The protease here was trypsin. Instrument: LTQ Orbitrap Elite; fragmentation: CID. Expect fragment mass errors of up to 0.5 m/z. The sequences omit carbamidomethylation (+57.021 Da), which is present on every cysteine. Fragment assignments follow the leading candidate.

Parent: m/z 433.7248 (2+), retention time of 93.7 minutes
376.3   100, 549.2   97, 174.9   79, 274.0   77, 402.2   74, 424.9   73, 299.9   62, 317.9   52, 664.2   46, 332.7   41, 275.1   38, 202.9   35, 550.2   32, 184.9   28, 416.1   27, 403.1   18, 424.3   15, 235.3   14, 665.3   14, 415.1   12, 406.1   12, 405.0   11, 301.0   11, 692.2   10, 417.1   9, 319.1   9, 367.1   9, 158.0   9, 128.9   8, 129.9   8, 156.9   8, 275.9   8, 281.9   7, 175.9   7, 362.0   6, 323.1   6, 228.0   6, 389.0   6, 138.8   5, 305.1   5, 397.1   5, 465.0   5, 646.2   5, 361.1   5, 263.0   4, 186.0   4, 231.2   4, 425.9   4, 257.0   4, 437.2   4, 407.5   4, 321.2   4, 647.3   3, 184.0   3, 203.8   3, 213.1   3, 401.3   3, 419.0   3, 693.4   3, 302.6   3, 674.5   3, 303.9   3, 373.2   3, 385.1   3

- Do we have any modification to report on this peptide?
  Modifications to report: none.

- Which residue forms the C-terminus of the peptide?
  Arginine, written R.

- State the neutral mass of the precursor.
  By the relation M = (m/z − 1.00728) × 2, M is 865.435 Da.

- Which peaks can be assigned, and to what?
  y2 (274.0), y3 (402.2), y4 (549.2), y5 (664.2), y5++ (332.7), y6++ (376.3), b2 (202.9), b3 (317.9), b4 (465.0), b6 (692.2), y1-NH3 (158.0), y2-NH3 (257.0), y3-NH3 (385.1), y5-H2O (646.2), y6-H2O++ (367.1), b2-H2O (184.9), b3-H2O (299.9), y1 or a2 (174.9), prec-H2O++ (424.9), y3 M+1 (403.1), y4 M+1 (550.2), y5 M+1 (665.3)

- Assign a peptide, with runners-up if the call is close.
  DSDFKVR (0.99)

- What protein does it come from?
  Small ribosomal subunit protein uS3 (rpsC, P0A7V5), residues 34 to 40.

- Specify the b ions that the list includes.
  b2, b3, b4 and b6.

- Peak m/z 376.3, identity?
  m/z 376.3 = y6++; the last 6 residues (SDFKVR), charge 2+.

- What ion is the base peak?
  m/z 376.3: y6++, the last 6 residues (SDFKVR), charge 2+.